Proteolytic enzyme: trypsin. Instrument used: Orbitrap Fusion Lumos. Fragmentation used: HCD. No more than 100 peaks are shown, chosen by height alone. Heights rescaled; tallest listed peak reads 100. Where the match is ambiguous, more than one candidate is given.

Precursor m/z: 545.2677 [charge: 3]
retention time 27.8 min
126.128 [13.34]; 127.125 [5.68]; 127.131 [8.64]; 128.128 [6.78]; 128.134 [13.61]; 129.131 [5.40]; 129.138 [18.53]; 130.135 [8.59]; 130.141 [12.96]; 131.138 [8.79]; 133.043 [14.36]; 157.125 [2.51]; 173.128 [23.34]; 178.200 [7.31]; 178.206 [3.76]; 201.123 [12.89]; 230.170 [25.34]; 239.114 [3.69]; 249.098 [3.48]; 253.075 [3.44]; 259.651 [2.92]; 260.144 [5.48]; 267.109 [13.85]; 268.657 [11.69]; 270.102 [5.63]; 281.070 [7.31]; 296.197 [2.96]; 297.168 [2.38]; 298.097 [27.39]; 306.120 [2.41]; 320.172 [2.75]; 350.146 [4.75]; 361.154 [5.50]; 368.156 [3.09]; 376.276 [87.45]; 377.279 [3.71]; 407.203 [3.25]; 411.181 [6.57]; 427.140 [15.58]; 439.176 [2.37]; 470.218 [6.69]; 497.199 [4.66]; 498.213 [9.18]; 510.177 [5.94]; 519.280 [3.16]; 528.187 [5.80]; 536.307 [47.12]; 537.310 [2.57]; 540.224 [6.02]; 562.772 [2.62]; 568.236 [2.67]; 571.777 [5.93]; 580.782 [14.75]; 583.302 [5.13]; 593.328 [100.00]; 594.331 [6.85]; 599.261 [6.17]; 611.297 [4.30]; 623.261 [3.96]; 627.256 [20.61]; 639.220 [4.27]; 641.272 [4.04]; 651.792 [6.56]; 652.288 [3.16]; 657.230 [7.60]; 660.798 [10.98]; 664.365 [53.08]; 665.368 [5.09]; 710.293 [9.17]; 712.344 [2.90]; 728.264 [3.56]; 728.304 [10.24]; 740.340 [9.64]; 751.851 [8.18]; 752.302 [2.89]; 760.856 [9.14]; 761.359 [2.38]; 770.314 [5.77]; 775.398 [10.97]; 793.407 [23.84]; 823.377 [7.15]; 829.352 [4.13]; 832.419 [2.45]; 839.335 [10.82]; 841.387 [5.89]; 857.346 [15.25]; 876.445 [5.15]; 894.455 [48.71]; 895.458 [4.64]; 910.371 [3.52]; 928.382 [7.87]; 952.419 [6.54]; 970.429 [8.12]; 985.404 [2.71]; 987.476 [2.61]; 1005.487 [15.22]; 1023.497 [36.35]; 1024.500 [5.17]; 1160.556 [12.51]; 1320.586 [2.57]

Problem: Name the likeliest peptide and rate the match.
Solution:
- ISIC[Carbamidomethyl]HETEAGC[Carbamidomethyl]K[TMT6plex], probability 99%

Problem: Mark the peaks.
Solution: 593.328 y3, 376.276 y1, 664.365 y4, 894.455 y6, 536.307 y2, 1023.497 y7, 298.097 internal C[Carbamidomethyl]H, 230.170 whole tag, 793.407 y5, 173.128 a2, 129.138 reporter ion, 427.140 internal C[Carbamidomethyl]HE, 1005.487 y7-H2O, 580.782 y8(2+), 133.043 immonium C(cam), 267.109 internal HE, 128.134 reporter ion, 126.128 reporter ion, 130.141 reporter ion, 201.123 b2, 1160.556 y8, 268.657 y2(2+), 660.798 y9(2+), 775.398 y5-H2O, 740.340 b6, 498.213 internal SIC[Carbamidomethyl]H, 760.856 y11(2+), 131.138 reporter ion, 127.131 reporter ion, 130.135 reporter ion, 751.851 y11-H2O(2+), 970.429 b8, 823.377 b7-H2O, 594.331 y3 iso1, 128.128 reporter ion, 411.181 internal IC[Carbamidomethyl]H, 651.792 y9-H2O(2+), 952.419 b8-H2O, 540.224 internal IC[Carbamidomethyl]HE, 571.777 y8-H2O(2+), 841.387 b7, 528.187 internal C[Carbamidomethyl]HET, 127.125 reporter ion, 270.102 internal C[Carbamidomethyl]H-CO, 361.154 internal SIC[Carbamidomethyl], 260.144 y2-NH3(2+), 129.131 reporter ion, 1024.500 y7 iso1, 876.445 y6-H2O, 583.302 a5, 665.368 y4 iso1, 350.146 internal HET-H2O, 497.199 internal HETE, 895.458 y6 iso1, 611.297 b5, 377.279 y1 iso1, 239.114 internal HE-CO, 249.098 internal HE-H2O, 519.280 y2-NH3, 652.288 y9-H2O(2+) iso1, 368.156 internal HET, 296.197 b3-H2O, 712.344 a6, 537.310 y2 iso1, 1320.586 y9, 297.168 y3(2+), 761.359 y11(2+) iso1

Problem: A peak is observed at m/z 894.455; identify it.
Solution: m/z 894.455 corresponds to y6, i.e. the last 6 residues (TEAGCK), charge 1+.

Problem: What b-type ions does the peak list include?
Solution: b2, b5, b6, b7 and b8.

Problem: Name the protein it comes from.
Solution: Murinoglobulin-2 (Mug2, P28666), residues 266 to 277.

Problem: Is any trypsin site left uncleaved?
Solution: Count: 0.